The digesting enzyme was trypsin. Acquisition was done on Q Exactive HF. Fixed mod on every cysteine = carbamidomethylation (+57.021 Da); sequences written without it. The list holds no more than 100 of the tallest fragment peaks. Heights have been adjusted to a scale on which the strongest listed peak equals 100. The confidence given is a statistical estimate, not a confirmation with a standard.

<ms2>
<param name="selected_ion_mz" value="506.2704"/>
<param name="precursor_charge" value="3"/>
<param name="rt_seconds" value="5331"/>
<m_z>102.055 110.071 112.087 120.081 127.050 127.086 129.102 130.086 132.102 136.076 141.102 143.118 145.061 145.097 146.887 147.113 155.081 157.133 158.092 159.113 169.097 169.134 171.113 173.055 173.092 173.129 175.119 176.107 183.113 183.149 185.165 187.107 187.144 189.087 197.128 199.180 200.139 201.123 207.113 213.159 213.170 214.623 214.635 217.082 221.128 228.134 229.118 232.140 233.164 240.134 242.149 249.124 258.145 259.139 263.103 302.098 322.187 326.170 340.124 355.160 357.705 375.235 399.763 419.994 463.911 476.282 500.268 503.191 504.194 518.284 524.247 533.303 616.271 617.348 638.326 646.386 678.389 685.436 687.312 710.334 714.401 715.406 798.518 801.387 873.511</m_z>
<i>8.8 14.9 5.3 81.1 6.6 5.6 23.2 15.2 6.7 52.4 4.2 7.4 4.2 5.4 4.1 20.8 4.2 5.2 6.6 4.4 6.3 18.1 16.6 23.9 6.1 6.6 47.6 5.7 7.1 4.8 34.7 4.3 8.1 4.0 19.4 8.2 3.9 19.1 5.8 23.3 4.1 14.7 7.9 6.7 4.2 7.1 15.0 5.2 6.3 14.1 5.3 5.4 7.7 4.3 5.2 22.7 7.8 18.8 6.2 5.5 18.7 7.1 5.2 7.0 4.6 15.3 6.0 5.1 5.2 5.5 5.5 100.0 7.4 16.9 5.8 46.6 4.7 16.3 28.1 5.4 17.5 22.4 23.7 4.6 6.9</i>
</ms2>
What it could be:
#1 GDEVATAGGIIGTVTR, confident
Mods: none
Elemental formula: C63H109N19O24
Theoretical neutral mass: 1515.7893 Da
Precursor mass error: +0.1 ppm
Matched intensity: 30%
Bonds covered: 8 of 15
Observed mass: 1515.789 Da
Order not shown by the fragments: G1-D2, V4-A7, G8-I10, V14-T15
Fragment assignments: y5 (533.303), y1 (175.119), y6 (646.386), b2 (173.055), b3 (302.098), y4 (476.282), int GTV-H2O (240.134), immonium E (102.055), int GTV (258.145), int GGI (228.134), y3 (375.235), y9 (873.511), y1-NH3 (158.092), prec-H2O³⁺ (500.268), immonium R-NH3 (112.087), y2-NH3 (259.139), a2 (145.061)
Probably co-isolated: YSDHIALPVEIEK/3 at m/z 505.27, with y1 (147.113), b4 (503.191), y4 (518.284), b5 (616.271), y5 (617.348), b6 (687.312), y6 (714.401)